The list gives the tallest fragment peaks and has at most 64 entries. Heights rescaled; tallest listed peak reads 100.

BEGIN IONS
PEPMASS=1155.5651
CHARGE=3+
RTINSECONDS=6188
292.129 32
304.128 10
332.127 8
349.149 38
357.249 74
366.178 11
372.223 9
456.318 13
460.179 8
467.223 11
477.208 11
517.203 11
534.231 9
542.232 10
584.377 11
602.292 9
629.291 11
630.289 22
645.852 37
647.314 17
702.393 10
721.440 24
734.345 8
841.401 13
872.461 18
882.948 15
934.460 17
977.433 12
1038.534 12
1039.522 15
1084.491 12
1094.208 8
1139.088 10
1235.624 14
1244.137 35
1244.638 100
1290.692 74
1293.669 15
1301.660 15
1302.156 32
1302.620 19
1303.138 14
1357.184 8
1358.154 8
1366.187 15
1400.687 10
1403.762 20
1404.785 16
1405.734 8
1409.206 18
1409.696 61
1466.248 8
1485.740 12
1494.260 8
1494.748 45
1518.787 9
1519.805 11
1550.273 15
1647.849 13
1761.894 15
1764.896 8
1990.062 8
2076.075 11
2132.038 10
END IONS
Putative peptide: GQYQGLSQDPN(deam)SLSNLDQDLPNNMIHQVPIK
Posterior probability: 40%
Close rivals: GQYQGLSQDPNSLSNLDQDLPNNMIHQVPIK via the M+1 peak (40%); GQYQGLSQDPNSLSN(deam)LDQDLPNNMIHQVPIK (5%)
Precursor neutral mass: 3463.673 Da
Ions assigned for the first candidate: 292.129 int. QY, 332.127 b3-NH3+, 349.149 b3+, 357.249 y3+, 456.318 y4+, 460.179 b4-NH3+, 477.208 b4+, 517.203 b5-NH3+, 534.231 b5+, 584.377 y5+, 630.289 b6-NH3+, 645.852 y11++, 647.314 b6+, 702.393 y12++, 721.440 y6+, 734.345 b7+, 872.461 y15-H2O++, 977.433 b9+, 1038.534 y18++, 1039.522 y28+++, 1235.624 y22-H2O++, 1244.638 y22++, 1290.692 y11+, 1302.156 y23++, 1357.184 y24-H2O++, 1366.187 y24++, 1400.687 y25-H2O++, 1403.762 y12+, 1409.696 y25++, 1466.248 y26++, 1485.740 y27-H2O++, 1494.748 y27++, 1518.787 y13+, 1550.273 y28-NH3++, 1761.894 y15+, 2076.075 y18+

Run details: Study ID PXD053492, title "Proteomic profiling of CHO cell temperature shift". This one is from Cricetulus griseus. Sample details: strain: CHO-K1 (monoclonal antibody producing); material: cells; medium: SFM-II; treatment: 37 °C (no shift). Proteolytic enzyme: trypsin. Instrument: Orbitrap Eclipse, HCD.